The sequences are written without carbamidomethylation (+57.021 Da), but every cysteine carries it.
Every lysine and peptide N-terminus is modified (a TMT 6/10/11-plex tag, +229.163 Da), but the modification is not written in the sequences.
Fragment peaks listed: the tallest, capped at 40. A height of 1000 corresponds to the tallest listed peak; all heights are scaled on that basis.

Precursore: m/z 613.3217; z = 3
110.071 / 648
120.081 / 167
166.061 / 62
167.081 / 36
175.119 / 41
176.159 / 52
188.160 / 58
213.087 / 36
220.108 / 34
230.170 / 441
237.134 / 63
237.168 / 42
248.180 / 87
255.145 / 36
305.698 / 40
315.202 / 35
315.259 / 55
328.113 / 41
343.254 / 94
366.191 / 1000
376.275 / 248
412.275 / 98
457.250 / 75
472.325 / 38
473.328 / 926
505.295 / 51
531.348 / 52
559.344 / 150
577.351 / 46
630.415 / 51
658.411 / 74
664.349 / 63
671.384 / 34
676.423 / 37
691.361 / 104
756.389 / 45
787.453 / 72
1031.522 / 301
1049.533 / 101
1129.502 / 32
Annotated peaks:
mz,ion
110.07,Imm-H
120.08,Imm-F
230.17,cleaved tag
237.13,int VH
237.17,y2++
305.70,y3++
315.26,a1
343.25,b1
376.28,y1
412.28,b2-H3PO4
473.33,y2
559.34,b3-H3PO4
658.41,b4-H3PO4
756.39,b4
787.45,b5-H3PO4
1031.52,b7-H3PO4
1129.50,b7
First choice: IS(ph)FVEEDVHPK
Confidence: almost certain, 99%
Competing matches: none close
Mods: phosphorylation on S2
Chemical formula: C75[13C]8H131N16[15N]2O26P
Theoretical neutral mass: 1836.9429 Da
Error: +0.2 ppm
Explained intensity: 62%
Bond coverage: 6 of 10
Source protein: Protein ELYS (AHCTF1, Q8WYP5)
Species: Homo sapiens
Neutral mass: 1836.943 Da
Residues the ladder does not order: S2-V4, E5-D7

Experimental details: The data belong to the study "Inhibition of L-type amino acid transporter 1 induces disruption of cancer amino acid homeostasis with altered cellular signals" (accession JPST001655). Taxon: Homo sapiens. Sample details: material: biliary tract cancer cells; strain: KKU-213; time: 30 min; extract: Fe(III)-IMAC phosphopeptide enrichment. Peptides were produced with trypsin as the protease. Instrument | Q Exactive.